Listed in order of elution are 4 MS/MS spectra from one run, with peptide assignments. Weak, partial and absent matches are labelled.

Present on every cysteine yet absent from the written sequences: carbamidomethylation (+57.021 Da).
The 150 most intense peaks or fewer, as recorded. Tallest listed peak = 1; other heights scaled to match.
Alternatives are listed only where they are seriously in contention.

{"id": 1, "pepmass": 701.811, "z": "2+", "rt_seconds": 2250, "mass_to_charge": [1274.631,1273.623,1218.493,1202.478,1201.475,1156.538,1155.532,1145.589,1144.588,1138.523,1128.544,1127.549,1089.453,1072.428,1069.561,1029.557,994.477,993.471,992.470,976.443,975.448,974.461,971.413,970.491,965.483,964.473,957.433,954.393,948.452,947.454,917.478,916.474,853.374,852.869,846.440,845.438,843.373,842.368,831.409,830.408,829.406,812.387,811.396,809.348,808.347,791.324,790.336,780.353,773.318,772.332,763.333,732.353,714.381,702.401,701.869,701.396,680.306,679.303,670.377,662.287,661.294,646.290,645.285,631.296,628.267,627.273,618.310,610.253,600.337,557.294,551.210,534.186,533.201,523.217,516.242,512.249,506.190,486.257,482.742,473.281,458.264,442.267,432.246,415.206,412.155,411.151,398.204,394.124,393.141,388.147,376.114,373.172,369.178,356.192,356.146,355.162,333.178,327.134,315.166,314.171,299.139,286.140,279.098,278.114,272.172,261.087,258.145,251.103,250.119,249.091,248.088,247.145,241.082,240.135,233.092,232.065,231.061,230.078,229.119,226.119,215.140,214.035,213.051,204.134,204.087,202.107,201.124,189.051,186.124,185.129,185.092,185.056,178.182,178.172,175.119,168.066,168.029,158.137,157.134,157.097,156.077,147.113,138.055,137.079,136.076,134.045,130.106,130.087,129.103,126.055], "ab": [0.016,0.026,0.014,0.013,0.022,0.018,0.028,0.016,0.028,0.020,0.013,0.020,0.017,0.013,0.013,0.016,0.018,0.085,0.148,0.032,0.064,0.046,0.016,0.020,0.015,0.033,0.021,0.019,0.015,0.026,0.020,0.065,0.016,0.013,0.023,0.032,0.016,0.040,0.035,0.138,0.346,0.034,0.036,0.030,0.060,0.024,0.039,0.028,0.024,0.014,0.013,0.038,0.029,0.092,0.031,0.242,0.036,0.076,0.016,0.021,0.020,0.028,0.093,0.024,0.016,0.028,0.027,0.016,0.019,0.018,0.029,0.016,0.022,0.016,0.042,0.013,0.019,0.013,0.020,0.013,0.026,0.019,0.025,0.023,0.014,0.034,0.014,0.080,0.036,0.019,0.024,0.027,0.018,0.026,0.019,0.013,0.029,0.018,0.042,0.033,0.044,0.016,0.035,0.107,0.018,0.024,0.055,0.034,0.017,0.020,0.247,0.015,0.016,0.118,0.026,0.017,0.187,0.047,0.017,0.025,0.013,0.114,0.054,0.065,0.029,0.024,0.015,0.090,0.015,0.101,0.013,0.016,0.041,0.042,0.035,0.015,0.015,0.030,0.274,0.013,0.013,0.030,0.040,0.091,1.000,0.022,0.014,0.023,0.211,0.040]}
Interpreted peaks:
y1+ 134.045
immonium Y 136.076
immonium Y M+1 137.079
a2+ 157.134
a2+ M+1 158.137
b2+ 185.129
internal-KG 186.124
y2-H2O+ 230.078
y2-NH3+ 231.061
y2-NH3+ M+1 232.065
internal-EK-H2O 240.135
y2+ 248.088
y2+ M+1 249.091
internal-YN-CO 250.119
internal-DY-CO 251.103
internal-EK 258.145
internal-YN 278.114
internal-DY 279.098
internal-YY-CO 299.139
b3+ 314.171
internal-EKG 315.166
internal-YY 327.134
internal-GTND 388.147
y3-H2O+ 393.141
y3-NH3+ 394.124
y3+ 411.151
y3+ M+1 412.155
b8++ 415.206
b4+ 442.267
b6+ 600.337
b7+ 714.381
b8-H2O+ 811.396
b8-NH3+ 812.387
b8+ 829.406
b8+ M+1 830.408
b8+ M+2 831.409
a9+ 964.473
a9+ M+1 965.483
b9-H2O+ 974.461
b9-NH3+ 975.448
b9-NH3+ M+1 976.443
b9+ 992.470
b9+ M+1 993.471
b9+ M+2 994.477
y9-NH3+ 1072.428
y9+ 1089.453
b10+ 1155.532
b10+ M+1 1156.538
y10-NH3+ 1201.475
y10-NH3+ M+1 1202.478
y10+ 1218.493
Ranking:
  AIEKGTNDYYND - 99%
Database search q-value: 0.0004

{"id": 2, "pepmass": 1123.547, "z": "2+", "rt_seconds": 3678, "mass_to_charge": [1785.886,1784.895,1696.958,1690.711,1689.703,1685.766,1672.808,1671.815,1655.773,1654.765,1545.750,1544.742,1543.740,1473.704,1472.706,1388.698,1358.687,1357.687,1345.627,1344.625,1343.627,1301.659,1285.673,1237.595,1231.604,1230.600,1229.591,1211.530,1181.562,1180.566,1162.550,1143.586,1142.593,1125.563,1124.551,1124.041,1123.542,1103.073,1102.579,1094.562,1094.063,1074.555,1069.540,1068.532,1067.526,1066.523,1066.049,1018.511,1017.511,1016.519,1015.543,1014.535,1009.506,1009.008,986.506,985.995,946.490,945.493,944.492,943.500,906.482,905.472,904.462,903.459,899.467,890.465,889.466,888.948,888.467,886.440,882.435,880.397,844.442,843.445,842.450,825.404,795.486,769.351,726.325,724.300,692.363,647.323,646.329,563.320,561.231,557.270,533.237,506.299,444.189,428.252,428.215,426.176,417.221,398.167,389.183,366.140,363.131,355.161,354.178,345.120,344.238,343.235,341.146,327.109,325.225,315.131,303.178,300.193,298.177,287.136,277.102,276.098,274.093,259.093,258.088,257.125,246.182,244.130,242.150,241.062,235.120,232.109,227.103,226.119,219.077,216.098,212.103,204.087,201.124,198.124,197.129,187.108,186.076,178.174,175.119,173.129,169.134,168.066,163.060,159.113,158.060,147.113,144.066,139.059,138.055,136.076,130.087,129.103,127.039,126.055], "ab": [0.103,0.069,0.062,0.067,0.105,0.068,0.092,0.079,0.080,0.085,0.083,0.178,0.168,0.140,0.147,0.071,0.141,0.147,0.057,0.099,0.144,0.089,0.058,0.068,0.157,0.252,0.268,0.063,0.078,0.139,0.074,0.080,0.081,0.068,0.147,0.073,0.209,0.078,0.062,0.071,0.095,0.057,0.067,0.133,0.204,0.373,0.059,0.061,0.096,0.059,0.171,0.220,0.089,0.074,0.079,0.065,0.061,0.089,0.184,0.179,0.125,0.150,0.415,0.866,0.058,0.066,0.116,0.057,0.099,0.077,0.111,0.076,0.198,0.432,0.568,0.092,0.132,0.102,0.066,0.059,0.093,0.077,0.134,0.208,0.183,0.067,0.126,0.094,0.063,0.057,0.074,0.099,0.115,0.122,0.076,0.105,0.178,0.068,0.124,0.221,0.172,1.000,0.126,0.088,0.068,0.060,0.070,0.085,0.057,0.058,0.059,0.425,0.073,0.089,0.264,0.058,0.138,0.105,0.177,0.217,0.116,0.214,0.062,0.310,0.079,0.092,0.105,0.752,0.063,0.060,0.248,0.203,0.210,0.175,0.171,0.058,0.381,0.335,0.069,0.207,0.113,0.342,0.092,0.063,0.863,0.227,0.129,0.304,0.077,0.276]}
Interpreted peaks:
y1-H2O+ 129.103
y1-NH3+ 130.087
immonium Y 136.076
y1+ 147.113
y2+ 246.182
b2-H2O+ 258.088
b2-H2O+ M+1 259.093
b2+ 276.098
b2+ M+1 277.102
internal-SVL 300.193
internal-QAD 315.131
y3-H2O+ 325.225
internal-PNE 341.146
y3+ 343.235
y3+ M+1 344.238
b3-H2O+ 345.120
b3+ 363.131
internal-PNEG 398.167
internal-LQAD 428.215
internal-SVLQ 428.252
b4-H2O+ 444.189
y4+ 506.299
b5-H2O+ 557.270
internal-PNEGY 561.231
y5+ 563.320
y6+ 692.363
b13-NH3++ 769.351
y8-NH3+ 886.440
y8+ 903.459
y8+ M+1 904.462
y8+ M+2 905.472
y8+ M+3 906.482
y17++ 985.995
b9+ 1017.511
b9+ M+1 1018.511
y9+ 1066.523
y9+ M+1 1067.526
y9+ M+2 1068.532
y9+ M+3 1069.540
parent++ 1123.542
parent++ M+1 1124.041
parent++ M+2 1124.551
b10-H2O+ 1162.550
b10+ 1180.566
b10+ M+1 1181.562
y10+ 1229.591
y10+ M+1 1230.600
y10+ M+2 1231.604
b11+ 1343.627
b11+ M+1 1344.625
b11+ M+2 1345.627
y11+ 1357.687
y11+ M+1 1358.687
y12+ 1472.706
y12+ M+1 1473.704
y13+ 1543.740
y13+ M+1 1544.742
y13+ M+2 1545.750
y14-NH3+ 1654.765
y14-NH3+ M+1 1655.773
y14+ 1671.815
y14+ M+1 1672.808
y15+ 1784.895
y15+ M+1 1785.886
Ranking:
  GW(+31.99)SVLQADKYYPNEGYPVK - 90%
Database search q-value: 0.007

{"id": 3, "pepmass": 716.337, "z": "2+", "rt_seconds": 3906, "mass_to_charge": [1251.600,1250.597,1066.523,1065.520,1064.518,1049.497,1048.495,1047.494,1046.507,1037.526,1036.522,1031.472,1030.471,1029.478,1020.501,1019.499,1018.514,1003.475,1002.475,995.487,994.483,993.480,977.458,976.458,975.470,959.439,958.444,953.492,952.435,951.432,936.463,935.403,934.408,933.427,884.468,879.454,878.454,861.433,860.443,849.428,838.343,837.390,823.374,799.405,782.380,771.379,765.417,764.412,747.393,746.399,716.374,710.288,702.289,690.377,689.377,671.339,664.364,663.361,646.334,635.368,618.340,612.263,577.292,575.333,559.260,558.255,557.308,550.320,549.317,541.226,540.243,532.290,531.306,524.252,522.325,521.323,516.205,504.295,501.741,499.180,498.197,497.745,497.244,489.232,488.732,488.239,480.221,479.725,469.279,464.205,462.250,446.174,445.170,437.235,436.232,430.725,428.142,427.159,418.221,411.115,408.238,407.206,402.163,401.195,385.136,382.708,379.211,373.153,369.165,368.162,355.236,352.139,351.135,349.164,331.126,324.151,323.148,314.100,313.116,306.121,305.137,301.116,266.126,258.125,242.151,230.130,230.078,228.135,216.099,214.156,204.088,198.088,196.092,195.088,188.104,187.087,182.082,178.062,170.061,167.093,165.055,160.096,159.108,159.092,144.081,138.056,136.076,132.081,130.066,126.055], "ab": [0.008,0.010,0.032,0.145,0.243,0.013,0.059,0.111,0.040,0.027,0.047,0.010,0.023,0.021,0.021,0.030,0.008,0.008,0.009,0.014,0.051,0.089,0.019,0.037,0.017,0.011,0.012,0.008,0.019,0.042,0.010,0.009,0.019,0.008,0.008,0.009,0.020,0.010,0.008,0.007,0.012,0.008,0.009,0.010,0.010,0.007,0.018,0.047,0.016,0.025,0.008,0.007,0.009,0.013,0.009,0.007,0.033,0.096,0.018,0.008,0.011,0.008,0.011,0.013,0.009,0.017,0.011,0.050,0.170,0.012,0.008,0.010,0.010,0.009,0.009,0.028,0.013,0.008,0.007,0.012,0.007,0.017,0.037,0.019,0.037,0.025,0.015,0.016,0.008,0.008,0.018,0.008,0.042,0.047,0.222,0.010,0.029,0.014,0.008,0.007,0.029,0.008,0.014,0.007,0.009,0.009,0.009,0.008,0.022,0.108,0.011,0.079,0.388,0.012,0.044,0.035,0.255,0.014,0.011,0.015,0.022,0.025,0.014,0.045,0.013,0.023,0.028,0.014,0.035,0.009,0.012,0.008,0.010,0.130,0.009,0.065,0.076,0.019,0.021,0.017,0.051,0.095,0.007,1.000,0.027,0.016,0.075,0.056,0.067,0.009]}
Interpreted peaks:
immonium Y 136.076
immonium W 159.092
immonium W M+1 160.096
a2+ 167.093
y1+ 182.082
internal-NT-CO 188.104
b2+ 195.088
b2+ M+1 196.092
internal-NT-H2O 198.088
internal-QI-CO 214.156
internal-NT 216.099
internal-LN 228.135
internal-ND 230.078
internal-AW-CO 230.130
internal-QI 242.151
internal-AW 258.125
internal-HQ 266.126
internal-NDA 301.116
b3-H2O+ 305.137
b3-NH3+ 306.121
internal-TND-H2O 313.116
b3+ 323.148
b3+ M+1 324.151
internal-TND 331.126
internal-QIL 355.236
y2+ 368.162
y2+ M+1 369.165
internal-DAW 373.153
internal-HQI 379.211
b7++ 382.708
internal-TNDA 402.163
a4+ 408.238
b4-H2O+ 418.221
b8-H2O++ 430.725
b4+ 436.232
b4+ M+1 437.235
internal-NTND 445.170
internal-NTND M+1 446.174
internal-QILN 469.279
b9-H2O++ 488.239
b9-NH3++ 488.732
b9-NH3++ M+1 489.232
b9++ 497.244
b9++ M+1 497.745
a5+ 521.323
a5+ M+1 522.325
b10-NH3++ 524.252
b5-H2O+ 531.306
b5-NH3+ 532.290
b5+ 549.317
b5+ M+1 550.320
a6+ 635.368
b6-NH3+ 646.334
b6+ 663.361
b6+ M+1 664.364
b7-H2O+ 746.399
b7+ 764.412
b7+ M+1 765.417
b8-H2O+ 860.443
b8-NH3+ 861.433
b8+ 878.454
b8+ M+1 879.454
b9-H2O+ 975.470
b9-NH3+ 976.458
b9-NH3+ M+1 977.458
b9+ 993.480
b9+ M+1 994.483
b9+ M+2 995.487
a10+ 1036.522
a10+ M+1 1037.526
b10-H2O+ 1046.507
b10-NH3+ 1047.494
b10-NH3+ M+1 1048.495
b10-NH3+ M+2 1049.497
b10+ 1064.518
b10+ M+1 1065.520
b10+ M+2 1066.523
b11+ 1250.597
b11+ M+1 1251.600
Ranking:
  GHQILNTNDAWY - 99%
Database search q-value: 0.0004

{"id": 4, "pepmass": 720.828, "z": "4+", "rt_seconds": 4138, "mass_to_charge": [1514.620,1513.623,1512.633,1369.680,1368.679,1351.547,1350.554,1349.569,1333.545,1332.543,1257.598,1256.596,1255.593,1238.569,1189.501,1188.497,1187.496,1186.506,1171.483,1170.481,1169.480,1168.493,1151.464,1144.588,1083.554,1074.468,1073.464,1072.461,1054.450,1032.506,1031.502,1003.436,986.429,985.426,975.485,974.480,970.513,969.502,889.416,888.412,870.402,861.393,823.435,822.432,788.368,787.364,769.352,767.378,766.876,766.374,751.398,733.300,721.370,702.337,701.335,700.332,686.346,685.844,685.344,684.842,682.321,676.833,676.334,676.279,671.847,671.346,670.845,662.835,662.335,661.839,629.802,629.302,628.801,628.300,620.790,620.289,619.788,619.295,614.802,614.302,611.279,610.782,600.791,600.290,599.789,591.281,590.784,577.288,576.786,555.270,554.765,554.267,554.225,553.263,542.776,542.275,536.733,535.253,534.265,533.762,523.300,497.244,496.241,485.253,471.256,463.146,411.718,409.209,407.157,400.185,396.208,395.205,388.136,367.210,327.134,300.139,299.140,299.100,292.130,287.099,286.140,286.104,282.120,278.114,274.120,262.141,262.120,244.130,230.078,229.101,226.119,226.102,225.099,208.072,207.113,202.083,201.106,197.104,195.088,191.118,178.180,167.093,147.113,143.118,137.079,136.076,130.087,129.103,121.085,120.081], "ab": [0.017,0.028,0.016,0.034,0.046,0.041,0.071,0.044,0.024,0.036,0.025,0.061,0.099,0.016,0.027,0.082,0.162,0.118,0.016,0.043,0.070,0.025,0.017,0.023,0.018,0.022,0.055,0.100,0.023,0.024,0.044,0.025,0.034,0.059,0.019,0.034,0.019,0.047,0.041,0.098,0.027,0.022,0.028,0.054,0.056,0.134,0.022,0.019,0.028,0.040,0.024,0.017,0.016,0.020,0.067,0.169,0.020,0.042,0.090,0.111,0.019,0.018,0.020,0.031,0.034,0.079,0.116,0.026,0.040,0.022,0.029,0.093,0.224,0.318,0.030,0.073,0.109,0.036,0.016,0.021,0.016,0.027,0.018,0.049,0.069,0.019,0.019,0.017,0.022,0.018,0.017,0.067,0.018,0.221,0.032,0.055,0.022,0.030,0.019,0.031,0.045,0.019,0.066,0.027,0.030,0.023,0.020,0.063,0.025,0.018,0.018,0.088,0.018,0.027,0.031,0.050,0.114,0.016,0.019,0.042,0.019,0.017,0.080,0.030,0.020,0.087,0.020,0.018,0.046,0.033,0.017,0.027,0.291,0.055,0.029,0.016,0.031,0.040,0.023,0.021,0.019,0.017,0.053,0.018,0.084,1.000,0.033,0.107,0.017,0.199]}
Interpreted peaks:
immonium F 120.081
immonium F M+1 121.085
y1-H2O+ 129.103
y1-NH3+ 130.087
immonium Y 136.076
immonium Y M+1 137.079
y1+ 147.113
internal-HG-CO 167.093
internal-HG 195.088
a2+ 197.104
internal-PM-CO 201.106
internal-NS 202.083
b2+ 225.099
b2+ M+1 226.102
internal-PM 229.101
internal-ND 230.078
y2-H2O+ 244.130
internal-FN 262.120
y2+ 262.141
internal-SFG-H2O 274.120
internal-YN 278.114
b3+ 282.120
internal-SD(-18.01)T 286.104
internal-DGI 286.140
internal-NDG 287.099
internal-SFG 292.130
internal-NSD(-18.01) 299.100
internal-YY-CO 299.140
internal-PMA 300.139
internal-YY 327.134
a4+ 367.210
b4+ 395.205
b4+ M+1 396.208
internal-NDGI 400.185
internal-GSFD 407.157
y3+ 409.209
b8++ 411.718
b9++ 485.253
y4+ 496.241
internal-GIYY 497.244
b5+ 523.300
b10-NH3++ 533.762
b10-NH3++ M+1 534.265
y5-H2O+ 535.253
y10++ 536.733
b10++ 542.275
b10++ M+1 542.776
y5+ 553.263
y5+ M+1 554.267
y5+ M+2 555.270
b11-H2O++ 590.784
b11-NH3++ 591.281
b11++ 599.789
b11++ M+1 600.290
b11++ M+2 600.791
b12-H2O++ 619.295
b12-NH3++ 619.788
b12-NH3++ M+1 620.289
b12-NH3++ M+2 620.790
b12++ 628.300
b12++ M+1 628.801
b12++ M+2 629.302
b12++ M+3 629.802
internal-PMAFND 676.279
b13-NH3++ 676.334
b13-NH3++ M+1 676.833
y6-H2O+ 682.321
b13++ 684.842
b13++ M+1 685.344
b13++ M+2 685.844
b13++ M+3 686.346
y6+ 700.332
y6+ M+1 701.335
y6+ M+2 702.337
b7+ 751.398
b14++ 766.374
b14++ M+1 766.876
b14++ M+2 767.378
y7-H2O+ 769.352
y7+ 787.364
y7+ M+1 788.368
b8+ 822.432
b8+ M+1 823.435
y8-H2O+ 870.402
y8+ 888.412
y8+ M+1 889.416
b9+ 969.502
b9+ M+1 970.513
y9+ 985.426
y9+ M+1 986.429
y10-H2O+ 1054.450
y10+ 1072.461
y10+ M+1 1073.464
y10+ M+2 1074.468
y11-H2O+ 1168.493
y11-NH3+ 1169.480
y11-NH3+ M+1 1170.481
y11-NH3+ M+2 1171.483
y11+ 1186.506
b12-NH3+ 1238.569
b12+ 1255.593
b12+ M+1 1256.596
b12+ M+2 1257.598
y12-NH3+ 1332.543
y12-NH3+ M+1 1333.545
y12+ 1349.569
b13+ 1368.679
b13+ M+1 1369.680
y13+ 1512.633
y13+ M+1 1513.623
y13+ M+2 1514.620
Ranking:
  SHGLKPMAFNDGIYYNSD(-18.01)TSFGSFDK - 55%
  SHGLKPMAFNDGIYYNS(-18.01)DTSFGSFDK - 30%
Too few site-determining ions to place the modification firmly.

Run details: Proteolysis: trypsin. The measurements used Orbitrap Fusion Lumos as the mass spectrometer and HCD for fragmentation.